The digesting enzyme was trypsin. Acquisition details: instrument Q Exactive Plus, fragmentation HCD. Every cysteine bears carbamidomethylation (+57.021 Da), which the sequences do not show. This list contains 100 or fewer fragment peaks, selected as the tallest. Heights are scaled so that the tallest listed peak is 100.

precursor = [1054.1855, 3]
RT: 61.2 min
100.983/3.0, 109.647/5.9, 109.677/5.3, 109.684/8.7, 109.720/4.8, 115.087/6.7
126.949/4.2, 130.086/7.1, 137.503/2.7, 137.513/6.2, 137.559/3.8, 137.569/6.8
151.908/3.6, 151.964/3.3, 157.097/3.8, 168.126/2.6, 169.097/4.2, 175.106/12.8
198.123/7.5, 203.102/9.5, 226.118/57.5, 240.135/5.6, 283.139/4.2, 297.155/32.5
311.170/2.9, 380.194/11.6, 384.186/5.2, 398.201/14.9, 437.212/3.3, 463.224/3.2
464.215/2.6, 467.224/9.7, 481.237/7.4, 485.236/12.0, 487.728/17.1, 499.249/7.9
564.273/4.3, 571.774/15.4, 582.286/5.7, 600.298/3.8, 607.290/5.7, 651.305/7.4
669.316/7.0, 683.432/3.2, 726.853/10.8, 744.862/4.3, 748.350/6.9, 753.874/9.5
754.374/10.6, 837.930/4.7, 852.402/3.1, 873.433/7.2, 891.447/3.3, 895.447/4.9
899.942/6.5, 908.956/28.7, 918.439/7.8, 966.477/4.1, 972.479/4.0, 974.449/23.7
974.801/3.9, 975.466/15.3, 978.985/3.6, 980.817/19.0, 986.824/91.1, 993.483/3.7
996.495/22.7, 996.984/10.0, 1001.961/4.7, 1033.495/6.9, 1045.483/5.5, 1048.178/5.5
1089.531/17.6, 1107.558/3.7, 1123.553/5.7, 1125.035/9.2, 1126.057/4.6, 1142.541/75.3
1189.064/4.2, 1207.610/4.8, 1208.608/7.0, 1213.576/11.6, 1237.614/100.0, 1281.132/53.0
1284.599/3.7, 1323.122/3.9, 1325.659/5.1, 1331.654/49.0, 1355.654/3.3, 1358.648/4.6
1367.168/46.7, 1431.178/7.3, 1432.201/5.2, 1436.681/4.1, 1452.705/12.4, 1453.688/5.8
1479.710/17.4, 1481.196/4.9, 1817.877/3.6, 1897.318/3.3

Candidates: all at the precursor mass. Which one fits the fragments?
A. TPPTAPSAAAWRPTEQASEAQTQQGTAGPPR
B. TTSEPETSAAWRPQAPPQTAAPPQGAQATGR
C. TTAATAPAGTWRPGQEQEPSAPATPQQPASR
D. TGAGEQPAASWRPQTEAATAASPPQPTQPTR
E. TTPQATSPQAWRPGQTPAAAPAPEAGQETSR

It's E: TTPQATSPQAWRPGQTPAAAPAPEAGQETSR.

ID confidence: 0.99
Fragment assignments: 1237.61: y24²⁺, 1142.54: y11, 226.12: int PQ, 1281.13: y25²⁺, 1331.65: y26²⁺, 1367.17: y27²⁺, 297.16: int PQA, 974.45: y9, 996.50: y20²⁺, 1089.53: y21²⁺, 1479.71: b14, 487.73: y9²⁺, 571.77: y11²⁺, 398.20: int TPQA, 175.11: a2, 1452.71: y15, 485.24: int PQATS, 1213.58: y12, 726.85: y15²⁺, 203.10: b2, 1125.04: y22²⁺, 499.25: b5, 918.44: y19²⁺, 198.12: int PQ-CO, 481.24: b5-H2O, 1431.18: y28²⁺, 669.32: b7-H2O, 748.35: y7, 607.29: y12²⁺, 582.29: b6-H2O, 240.14: int PAA, 1045.48: y10, 1048.18: prec-H2O³⁺, 384.19: int SPQA, 1325.66: b12, 1358.65: y27-NH3²⁺, 283.14: int PGQ, 169.10: int PA, 1189.06: y23²⁺, 1323.12: y26-NH3²⁺, 600.30: b6, 1284.60: y13, 1817.88: y19-H2O, 1355.65: y14, 311.17: int PAAA